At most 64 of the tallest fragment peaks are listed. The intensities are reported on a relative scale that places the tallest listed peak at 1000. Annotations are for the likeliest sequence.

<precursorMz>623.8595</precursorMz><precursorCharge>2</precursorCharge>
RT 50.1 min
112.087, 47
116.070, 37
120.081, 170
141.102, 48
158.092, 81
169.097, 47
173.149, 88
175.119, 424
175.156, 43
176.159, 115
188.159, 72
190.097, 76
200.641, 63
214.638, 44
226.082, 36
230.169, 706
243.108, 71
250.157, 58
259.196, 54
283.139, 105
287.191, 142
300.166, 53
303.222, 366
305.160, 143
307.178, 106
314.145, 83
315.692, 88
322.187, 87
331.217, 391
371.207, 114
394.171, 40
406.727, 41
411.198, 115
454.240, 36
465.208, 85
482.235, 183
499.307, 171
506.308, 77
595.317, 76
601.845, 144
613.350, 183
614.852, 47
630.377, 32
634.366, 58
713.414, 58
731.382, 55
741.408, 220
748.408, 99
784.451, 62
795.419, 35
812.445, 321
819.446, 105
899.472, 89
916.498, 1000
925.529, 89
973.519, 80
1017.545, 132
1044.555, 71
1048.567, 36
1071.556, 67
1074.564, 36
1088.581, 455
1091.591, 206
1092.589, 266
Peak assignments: 112.087 is Imm-R-NH3 | 120.081 is Imm-F | 141.102 is int. PA-CO | 158.092 is y1-NH3+ | 169.097 is int. PA | 175.119 is y1+ | 230.169 is whole tag | 243.108 is int. NQ | 283.139 is int. PAN | 303.222 is a1+ | 305.160 is y2-NH3+ | 314.145 is int. ANQ | 322.187 is y2+ | 331.217 is b1+ | 411.198 is int. PANQ | 482.235 is int. PANQA | 499.307 is b3+ | 506.308 is y4+ | 595.317 is int. PANQAI | 613.350 is b4+ | 614.852 is precursor-H2O++ | 634.366 is y5+ | 713.414 is a5+ | 731.382 is y6-NH3+ | 741.408 is b5+ | 748.408 is y6+ | 784.451 is a6+ | 795.419 is b6-NH3+ | 812.445 is b6+ | 819.446 is y7+ | 899.472 is y8-NH3+ | 916.498 is y8+ | 925.529 is b7+
First choice: (tmt)-TPANQAIFR
Chance of being right: 99%
Mods: a TMT 6/10/11-plex tag on the N-terminus; Theoretical neutral mass: 1245.7033 Da; Intensity explained: 67%; Bond coverage: 8 of 8; Protein: Aspartate--tRNA ligase, cytoplasmic (AspRS, Q9XYM1); Position in protein: 219-227; Taxon: Drosophila melanogaster

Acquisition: This sample is of Drosophila melanogaster origin. Experimental condition: material: embryos; time: 18-24 h after egg laying; extract: anti-HA immunoprecipitation; mixed conditions: BRWD3-HA IP and Oregon-R control IP, 3 replicates each. Protease: trypsin. The spectra come from Orbitrap Fusion, and fragmentation was by HCD.